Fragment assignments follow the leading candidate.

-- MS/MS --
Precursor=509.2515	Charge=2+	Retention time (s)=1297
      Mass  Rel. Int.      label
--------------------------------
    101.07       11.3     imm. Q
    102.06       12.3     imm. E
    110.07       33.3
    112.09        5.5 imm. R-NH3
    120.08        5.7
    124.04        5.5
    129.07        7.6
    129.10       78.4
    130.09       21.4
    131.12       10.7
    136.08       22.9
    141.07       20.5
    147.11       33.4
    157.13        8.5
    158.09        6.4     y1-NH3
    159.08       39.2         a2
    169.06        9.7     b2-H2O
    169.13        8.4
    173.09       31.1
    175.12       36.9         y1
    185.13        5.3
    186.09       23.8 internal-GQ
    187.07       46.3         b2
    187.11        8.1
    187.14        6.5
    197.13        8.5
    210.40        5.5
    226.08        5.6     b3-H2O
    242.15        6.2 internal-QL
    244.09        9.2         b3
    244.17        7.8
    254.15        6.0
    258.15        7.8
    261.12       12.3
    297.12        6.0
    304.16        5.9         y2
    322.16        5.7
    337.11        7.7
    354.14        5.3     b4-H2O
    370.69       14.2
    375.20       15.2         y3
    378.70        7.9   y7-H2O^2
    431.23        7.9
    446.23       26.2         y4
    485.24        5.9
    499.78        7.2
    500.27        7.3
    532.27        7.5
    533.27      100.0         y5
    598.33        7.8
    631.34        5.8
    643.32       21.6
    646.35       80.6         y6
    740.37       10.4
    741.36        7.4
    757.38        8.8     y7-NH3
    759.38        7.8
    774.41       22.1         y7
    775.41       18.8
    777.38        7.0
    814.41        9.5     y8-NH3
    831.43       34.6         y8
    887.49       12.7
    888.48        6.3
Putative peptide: GEGQLSAAER (prob. 99%)
Modifications: none | Chemical formula: C40H68N14O17 | Monoisotopic mass: 1016.4887 Da | Precursor error: -0.2 ppm | Matched intensity: 50% | Cleavages seen: 8 of 9 | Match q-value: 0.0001 | Species: Mus musculus | Precursor neutral mass: 1016.488 Da | Stretches of unproven order: G1-E2

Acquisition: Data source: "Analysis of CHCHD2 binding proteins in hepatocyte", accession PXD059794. The sample originates from Mus musculus. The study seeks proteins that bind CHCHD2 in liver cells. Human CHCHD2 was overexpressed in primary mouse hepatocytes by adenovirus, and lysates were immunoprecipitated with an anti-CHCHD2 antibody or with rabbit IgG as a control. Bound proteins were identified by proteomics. Sample conditions: material: primary hepatocytes; genotype: overexpression of human CHCHD2 (adenovirus); extract: co-immunoprecipitation eluate. Protease for the digest: trypsin. Mass spectrometer: Q Exactive HF.